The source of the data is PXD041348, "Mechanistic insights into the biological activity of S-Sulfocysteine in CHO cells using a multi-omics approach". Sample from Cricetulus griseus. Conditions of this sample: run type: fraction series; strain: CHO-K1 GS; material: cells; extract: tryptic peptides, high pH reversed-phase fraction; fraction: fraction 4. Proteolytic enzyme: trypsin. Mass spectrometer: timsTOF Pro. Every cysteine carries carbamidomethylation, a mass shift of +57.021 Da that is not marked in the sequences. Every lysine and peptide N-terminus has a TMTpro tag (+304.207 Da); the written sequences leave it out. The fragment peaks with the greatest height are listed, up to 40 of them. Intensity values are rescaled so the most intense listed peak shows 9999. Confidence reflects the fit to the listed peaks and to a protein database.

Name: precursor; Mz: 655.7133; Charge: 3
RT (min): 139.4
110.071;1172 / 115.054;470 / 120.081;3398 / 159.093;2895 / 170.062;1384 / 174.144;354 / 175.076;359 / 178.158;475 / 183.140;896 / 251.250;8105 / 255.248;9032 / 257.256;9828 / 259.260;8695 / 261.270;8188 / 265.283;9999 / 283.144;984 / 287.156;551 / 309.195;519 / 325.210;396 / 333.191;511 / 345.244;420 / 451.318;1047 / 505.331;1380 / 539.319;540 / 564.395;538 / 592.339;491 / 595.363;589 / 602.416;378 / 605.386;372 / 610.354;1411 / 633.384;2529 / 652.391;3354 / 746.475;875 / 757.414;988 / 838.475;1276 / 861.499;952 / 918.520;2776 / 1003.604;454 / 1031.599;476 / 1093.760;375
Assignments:
y1	451.318
y2	564.395
b2	539.319
b3	610.354
b4	757.414
b3-H2O	592.339
immonium F	120.081
Rank 1: FSAFQTITSNIK (highly likely)
Modified residues: only the fixed ones; Formula: C78[13C]14H147N17[15N]4O25; Monoisotopic mass: 1964.1228 Da; Share of listed intensity explained: 9%; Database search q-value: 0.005